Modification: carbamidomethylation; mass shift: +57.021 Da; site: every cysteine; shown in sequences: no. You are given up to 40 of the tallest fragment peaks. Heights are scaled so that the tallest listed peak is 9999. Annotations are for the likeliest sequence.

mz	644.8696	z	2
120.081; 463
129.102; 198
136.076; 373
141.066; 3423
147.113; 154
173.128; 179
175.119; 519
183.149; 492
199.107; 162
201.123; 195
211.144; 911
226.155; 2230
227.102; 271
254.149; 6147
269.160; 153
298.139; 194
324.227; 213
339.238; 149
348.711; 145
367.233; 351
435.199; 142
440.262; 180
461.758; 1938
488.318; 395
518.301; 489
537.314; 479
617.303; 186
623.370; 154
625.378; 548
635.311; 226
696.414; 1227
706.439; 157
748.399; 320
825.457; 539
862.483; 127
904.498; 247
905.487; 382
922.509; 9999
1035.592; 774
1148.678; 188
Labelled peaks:
175.119,y(1) +R
488.318,y(4) +SLI
625.378,y(5) +H
696.414,y(6) +A
348.711,y(6)++
825.457,y(7) +E
922.509,y(8) +P
461.758,y(8)++
1035.592,y(9) +L
518.301,y(9)++
1148.678,y(10) +L
141.066,b(1) +[Carbamyl]-P
254.149,b(2) +L
367.233,b(3) +L
904.498,y(8)-H2O
905.487,y(8)-NH3
226.155,a(2)
339.238,a(3)
173.128,int(SL-CO)
183.149,int(LP-CO)
199.107,int(PE-CO)
201.123,int(SL)
211.144,int(LP)
227.102,int(PE)
298.139,int(PEA)
324.227,int(LLP)
435.199,int(PEAH)
635.311,int(PEAHSL)
Peptide: [Carbamyl]-PLLPEAHSLIR 0.99
Elemental formula: C58H97N17O16
Calculated mass: 1287.7299 Da
Precursor mass error: -4.1 ppm
Order taken from the database: S8-I10

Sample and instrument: Organism(s): Homo sapiens. Sample conditions: run type: fraction series; strain: HEK293; material: cells; dose: 250 µg peptide; fraction: 04. Proteins were subjected to digestion with trypsin. Fragment ions were generated by HCD.